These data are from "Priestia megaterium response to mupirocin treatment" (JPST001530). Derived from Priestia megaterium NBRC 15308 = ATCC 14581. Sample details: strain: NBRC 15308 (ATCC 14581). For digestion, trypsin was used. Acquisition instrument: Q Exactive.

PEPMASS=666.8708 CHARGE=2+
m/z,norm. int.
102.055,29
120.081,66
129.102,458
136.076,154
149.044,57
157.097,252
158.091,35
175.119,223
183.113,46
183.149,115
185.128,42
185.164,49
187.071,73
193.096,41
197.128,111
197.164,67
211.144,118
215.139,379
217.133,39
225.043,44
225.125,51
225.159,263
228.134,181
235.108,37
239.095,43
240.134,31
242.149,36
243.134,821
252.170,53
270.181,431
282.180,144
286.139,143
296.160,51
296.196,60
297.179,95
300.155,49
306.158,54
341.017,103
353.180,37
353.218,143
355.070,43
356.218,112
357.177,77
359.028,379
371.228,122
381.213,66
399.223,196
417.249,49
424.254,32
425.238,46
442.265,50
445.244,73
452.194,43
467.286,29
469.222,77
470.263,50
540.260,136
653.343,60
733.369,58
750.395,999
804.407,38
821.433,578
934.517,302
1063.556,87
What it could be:
- GVIEIAPLAYMR | 99%
Mods: none | Elemental formula: C61H101N15O16S | Precursor mass error: -0.1 ppm | Matched intensity: 73% | Bond coverage: 10 of 11 | Protein: PhoH-like protein (BG04_1545, A0A0B6AUK2) | Position in protein: 214-225 | Measured neutral mass: 1331.727 Da | Order not fixed by the main ion series: G1-V2
Labelled peaks: y1 at 175.119, y2 at 306.158, y3 at 469.222, y4 at 540.260, y5 at 653.343, y6 at 750.395, y7 at 821.433, y8 at 934.517, y9 at 1063.556, b2 at 157.097, b3 at 270.181, b4 at 399.223, y1-NH3 at 158.091, y3-NH3 at 452.194, y6-NH3 at 733.369, y7-NH3 at 804.407, b3-H2O at 252.170, b4-H2O at 381.213, a2 at 129.102, a4 at 371.228, int. PL-CO at 183.149, int. IA at 185.128, int. PL at 211.144, int. IE-CO at 215.139, int. IE-H2O at 225.125, int. AY at 235.108, int. IE at 243.134, int. IAP at 282.180, int. APLA at 353.218, int. IEI at 356.218, int. PLAY at 445.244, Imm-E at 102.055, Imm-Y at 136.076